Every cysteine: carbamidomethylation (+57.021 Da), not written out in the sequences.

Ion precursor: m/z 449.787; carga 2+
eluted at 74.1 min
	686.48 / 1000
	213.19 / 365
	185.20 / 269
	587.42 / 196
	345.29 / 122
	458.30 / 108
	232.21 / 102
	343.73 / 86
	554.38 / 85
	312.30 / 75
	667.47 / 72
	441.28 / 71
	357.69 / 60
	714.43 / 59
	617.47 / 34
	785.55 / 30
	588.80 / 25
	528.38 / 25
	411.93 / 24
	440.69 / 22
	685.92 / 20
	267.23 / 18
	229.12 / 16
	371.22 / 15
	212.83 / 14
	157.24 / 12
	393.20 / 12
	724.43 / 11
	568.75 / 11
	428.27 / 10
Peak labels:
232.21,y2 +GR
345.29,y3 +I
458.30,y4 +L
587.42,y5 +E
686.48,y6 +V
343.73,y6^2
785.55,y7 +V
213.19,b2 +IV
312.30,b3 +V
554.38,b5 +EL
667.47,b6 +I
185.20,a2
440.69,p-H2O^2
Peptide call: IVVELIGR, probability 99%
Modifications: none
Matched intensity: 85%
Bond coverage: 6 of 7
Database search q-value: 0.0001
Species: Prymnesium parvum
Stretches of unproven order: G7-R8

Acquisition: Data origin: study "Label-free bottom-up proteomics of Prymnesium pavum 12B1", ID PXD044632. The material is from Prymnesium parvum. Enzymatic digestion was performed using trypsin. MS instrument: Orbitrap Fusion | fragmentation: CID. Low-resolution MS/MS; allow 0.5 m/z on fragment masses.